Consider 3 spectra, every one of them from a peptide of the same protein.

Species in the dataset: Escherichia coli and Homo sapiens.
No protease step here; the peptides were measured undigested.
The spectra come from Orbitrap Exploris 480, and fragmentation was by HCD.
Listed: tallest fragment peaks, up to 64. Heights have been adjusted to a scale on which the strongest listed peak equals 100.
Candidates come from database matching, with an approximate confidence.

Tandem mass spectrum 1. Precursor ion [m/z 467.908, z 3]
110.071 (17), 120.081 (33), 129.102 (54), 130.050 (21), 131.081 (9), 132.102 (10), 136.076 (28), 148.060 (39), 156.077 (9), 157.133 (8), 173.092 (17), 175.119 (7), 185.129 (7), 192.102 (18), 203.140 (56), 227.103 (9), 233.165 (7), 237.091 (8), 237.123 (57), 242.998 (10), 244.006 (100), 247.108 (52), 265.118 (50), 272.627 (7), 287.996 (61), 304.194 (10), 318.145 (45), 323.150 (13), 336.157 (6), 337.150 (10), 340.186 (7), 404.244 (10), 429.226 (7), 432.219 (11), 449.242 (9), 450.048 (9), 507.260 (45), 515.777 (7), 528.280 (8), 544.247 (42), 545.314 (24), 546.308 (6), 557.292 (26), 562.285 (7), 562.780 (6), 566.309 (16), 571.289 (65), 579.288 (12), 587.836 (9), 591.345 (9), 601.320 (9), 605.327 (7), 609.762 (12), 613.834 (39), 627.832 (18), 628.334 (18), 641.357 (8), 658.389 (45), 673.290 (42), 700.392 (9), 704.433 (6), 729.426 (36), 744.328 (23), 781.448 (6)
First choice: SARNDEALRQLE
P(correct): 0.99
Could also be: none
Fragment annotation: y1-H2O at 130.050 | a2 at 131.081 | y1 at 148.060 | b5^2 at 272.627 | b6^2 at 337.150 | b9^2 at 507.260 | y4-NH3 at 528.280 | b5 at 544.247 | b10-H2O^2 at 562.285 | b10-NH3^2 at 562.780 | b10^2 at 571.289 | b11^2 at 627.832 | b11^2 13C at 628.334 | y5-NH3 at 641.357 | y5 at 658.389 | b6 at 673.290 | y6 at 729.426 | b7 at 744.328

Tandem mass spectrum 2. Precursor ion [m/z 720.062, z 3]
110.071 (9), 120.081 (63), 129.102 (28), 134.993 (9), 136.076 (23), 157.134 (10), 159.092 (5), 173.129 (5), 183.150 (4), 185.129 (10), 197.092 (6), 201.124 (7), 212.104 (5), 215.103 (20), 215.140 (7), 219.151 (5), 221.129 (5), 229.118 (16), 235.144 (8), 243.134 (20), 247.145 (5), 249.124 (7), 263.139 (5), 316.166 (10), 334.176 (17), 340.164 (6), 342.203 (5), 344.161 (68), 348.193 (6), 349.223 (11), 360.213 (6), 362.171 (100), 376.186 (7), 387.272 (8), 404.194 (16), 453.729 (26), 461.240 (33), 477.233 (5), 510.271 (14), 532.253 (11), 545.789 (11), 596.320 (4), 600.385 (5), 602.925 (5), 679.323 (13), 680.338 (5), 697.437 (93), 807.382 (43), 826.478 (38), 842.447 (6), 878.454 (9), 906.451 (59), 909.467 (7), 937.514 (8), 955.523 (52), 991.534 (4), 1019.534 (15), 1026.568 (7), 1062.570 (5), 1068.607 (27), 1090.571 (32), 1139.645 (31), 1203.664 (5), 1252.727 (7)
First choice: RDM[Oxidation]LFQVLALEEPNVRVL
P(correct): 0.99
Could also be: none
Fragment annotation: F immonium at 120.081 | int(LA-CO) at 157.134 | int(LA) at 185.129 | int(PN) at 212.104 | int(LE-CO) at 215.140 | int(LE) at 243.134 | b5^2 at 340.164 | y6^2 at 349.223 | y3 at 387.272 | b6^2 at 404.194 | b7^2 at 453.729 | b8^2 at 510.271 | b4 at 532.253 | b9^2 at 545.789 | y5 at 600.385 | b5 at 679.323 | y6 at 697.437 | b6 at 807.382 | y7 at 826.478 | b7-CH4SO at 842.447 | a7 at 878.454 | b7 at 906.451 | y8-H2O at 937.514 | y8 at 955.523 | a8 at 991.534 | b8 at 1019.534 | b9-CH4SO at 1026.568 | a9 at 1062.570 | y9 at 1068.607 | b9 at 1090.571 | y10 at 1139.645 | b10 at 1203.664 | y11 at 1252.727

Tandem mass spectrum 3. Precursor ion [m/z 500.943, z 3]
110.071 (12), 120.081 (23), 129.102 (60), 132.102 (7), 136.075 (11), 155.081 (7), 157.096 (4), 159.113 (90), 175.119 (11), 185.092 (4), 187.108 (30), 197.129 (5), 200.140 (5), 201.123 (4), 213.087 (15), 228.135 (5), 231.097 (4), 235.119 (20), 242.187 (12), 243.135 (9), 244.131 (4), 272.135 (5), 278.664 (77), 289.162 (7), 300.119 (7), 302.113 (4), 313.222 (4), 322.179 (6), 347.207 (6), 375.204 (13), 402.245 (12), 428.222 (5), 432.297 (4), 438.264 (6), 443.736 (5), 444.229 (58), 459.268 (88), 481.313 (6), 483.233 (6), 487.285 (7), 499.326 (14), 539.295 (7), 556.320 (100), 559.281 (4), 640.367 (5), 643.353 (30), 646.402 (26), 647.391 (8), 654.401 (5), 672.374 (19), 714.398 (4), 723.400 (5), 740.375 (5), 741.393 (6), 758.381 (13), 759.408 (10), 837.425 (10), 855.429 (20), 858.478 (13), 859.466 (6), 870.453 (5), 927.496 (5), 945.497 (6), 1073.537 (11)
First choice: SVLKAFPDSPGLNR
P(correct): 0.99
Could also be: none
Fragment annotation: F immonium at 120.081 | int(PG) at 155.081 | int(SP-CO) at 157.096 | a2 at 159.113 | y1 at 175.119 | int(SP) at 185.092 | b2 at 187.108 | int(KA) at 200.140 | int(PD) at 213.087 | int(LN) at 228.135 | int(LK) at 242.187 | y2-NH3 at 272.135 | y5^2 at 278.664 | y2 at 289.162 | int(PDS) at 300.119 | int(LKA) at 313.222 | y6^2 at 322.179 | int(KAF) at 347.207 | y3 at 402.245 | y8^2 at 428.222 | y4 at 459.268 | b5-H2O at 481.313 | b5 at 499.326 | y5-NH3 at 539.295 | y5 at 556.320 | y6 at 643.353 | y7-H2O at 740.375 | y7 at 758.381 | y8-H2O at 837.425 | y8 at 855.429 | b8 at 858.478 | b9-H2O at 927.496 | b9 at 945.497 | y10 at 1073.537

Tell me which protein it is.
Sepiapterin reductase (SPR, P35270, Homo sapiens).

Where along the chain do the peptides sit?
SARNDEALRQLE (40-51), SVLKAFPDSPGLNR (137-150), RDMLFQVLALEEPNVRVL (177-194).

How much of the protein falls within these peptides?
The covered part amounts to 44 of 261 residues (17%).